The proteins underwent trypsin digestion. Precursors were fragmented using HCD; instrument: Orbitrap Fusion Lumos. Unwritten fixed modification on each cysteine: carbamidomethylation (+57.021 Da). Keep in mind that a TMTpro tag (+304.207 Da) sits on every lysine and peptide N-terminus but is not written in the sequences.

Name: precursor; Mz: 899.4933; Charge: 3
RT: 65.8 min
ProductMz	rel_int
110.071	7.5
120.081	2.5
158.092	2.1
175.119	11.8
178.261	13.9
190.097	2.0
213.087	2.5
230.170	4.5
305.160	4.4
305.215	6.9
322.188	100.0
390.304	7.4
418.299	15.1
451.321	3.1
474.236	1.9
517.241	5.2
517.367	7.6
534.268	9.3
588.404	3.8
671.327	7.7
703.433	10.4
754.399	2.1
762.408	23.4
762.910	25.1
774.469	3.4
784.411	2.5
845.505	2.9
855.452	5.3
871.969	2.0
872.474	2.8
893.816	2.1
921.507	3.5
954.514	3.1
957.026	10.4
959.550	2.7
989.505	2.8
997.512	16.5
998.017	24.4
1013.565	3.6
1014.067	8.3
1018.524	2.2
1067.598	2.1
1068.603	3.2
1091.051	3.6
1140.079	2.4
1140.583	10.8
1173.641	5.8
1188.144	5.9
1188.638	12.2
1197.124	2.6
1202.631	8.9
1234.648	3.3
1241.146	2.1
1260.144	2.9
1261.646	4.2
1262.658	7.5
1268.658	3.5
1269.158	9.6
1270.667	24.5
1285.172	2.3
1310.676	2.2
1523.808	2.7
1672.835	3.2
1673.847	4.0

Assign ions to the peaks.
175.119 [y1 +R], 322.188 [y2 +F], 534.268 [y4 +PD], 671.327 [y5 +H], 784.411 [y6 +I], 855.452 [y7 +A], 954.514 [y8 +V], 1067.598 [y9 +L], 1310.676 [y11 +EN], 1523.808 [y13 +GR], 762.408 [y13++], 997.512 [y18++], 1140.079 [y21++ +VAD], 418.299 [b1 +I], 517.367 [b2 +V], 588.404 [b3 +A], 703.433 [b4 +D], 774.469 [b5 +A], 845.505 [b6 +A], 959.550 [b7 +N], 1173.641 [b9 +VD], 871.969 [b14++], 921.507 [b15++ +V], 957.026 [b16++ +A], 1013.565 [b17++ +I], 1188.144 [b20++ +HPD], 158.092 [y1-NH3], 305.160 [y2-NH3], 517.241 [y4-NH3], 390.304 [a1], 893.816 [parent-NH3+++], 213.087 [int. PD], 110.071 [imm. H], 120.081 [imm. F], 305.215 [whole tag], 762.910 [y13++ M+1], 872.474 [b14++ M+1], 998.017 [y18++ M+1], 1014.067 [b17++ M+1], 1188.638 [b20++ M+1]

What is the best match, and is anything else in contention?
IVADAANVDGRENLVAIHPDFR, 90%

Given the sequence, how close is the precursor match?
The calculated m/z comes out at 899.4862, for an error of +7.9 ppm.